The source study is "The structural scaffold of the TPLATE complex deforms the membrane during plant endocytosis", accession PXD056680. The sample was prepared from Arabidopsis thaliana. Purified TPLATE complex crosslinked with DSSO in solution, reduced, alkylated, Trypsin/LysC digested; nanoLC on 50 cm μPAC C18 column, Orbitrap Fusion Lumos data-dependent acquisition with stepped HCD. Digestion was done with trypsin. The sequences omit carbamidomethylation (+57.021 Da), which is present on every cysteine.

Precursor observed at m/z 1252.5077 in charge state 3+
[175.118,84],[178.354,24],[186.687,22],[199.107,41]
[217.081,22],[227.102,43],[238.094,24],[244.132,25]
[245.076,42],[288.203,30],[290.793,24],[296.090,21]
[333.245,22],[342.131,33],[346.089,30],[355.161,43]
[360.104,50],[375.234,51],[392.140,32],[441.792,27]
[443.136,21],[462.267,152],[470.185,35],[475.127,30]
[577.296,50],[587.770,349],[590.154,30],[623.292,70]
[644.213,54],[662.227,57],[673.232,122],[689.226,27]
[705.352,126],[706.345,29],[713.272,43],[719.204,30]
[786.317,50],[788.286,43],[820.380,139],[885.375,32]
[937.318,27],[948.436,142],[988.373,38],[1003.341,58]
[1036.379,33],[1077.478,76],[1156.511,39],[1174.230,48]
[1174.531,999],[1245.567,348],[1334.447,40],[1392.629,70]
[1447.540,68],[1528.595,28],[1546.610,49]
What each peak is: 175.118 [y1 +R], 288.203 [y2 +I], 375.234 [y3 +S], 462.267 [y4 +S], 577.296 [y5 +D], 705.352 [y6 +Q], 820.380 [y7 +D], 948.436 [y8 +Q], 1077.478 [y9 +E], 1174.531 [y10 +P], 587.770 [y10++], 1245.567 [y11 +A], 623.292 [y11++], 1392.629 [y12 +F], 662.227 [b7], 1003.341 [b10 +PDE], 1334.447 [b13 +SED], 1447.540 [b14 +I], 1546.610 [b15 +V], 1156.511 [y10-H2O], 644.213 [b7-H2O], 1528.595 [b15-H2O], 199.107 [PE-CO internal], 217.081 [DT internal], 227.102 [PE internal], 245.076 [DE internal], 342.131 [PDE internal], 346.089 [DDD internal], 355.161 [PEQ internal], 360.104 [DDE internal], 470.185 [PEQD internal], 475.127 [DDDE internal], 673.232 [PDESED internal], 713.272 [PEQDQD internal]
Shortlist: {"GADTDSDPDESEDIVVDDDEDEFAPEQDQDSSIR": 0.99}
Modifications: none; Chemical formula: C150H223N39O74; Monoisotopic mass: 3754.4886 Da; Matched intensity: 85%; Bond coverage: 17 of 33; Neutral mass: 3754.501 Da; Order not shown by the fragments: G1-D7, P8-E10, S11-D13, V16-E22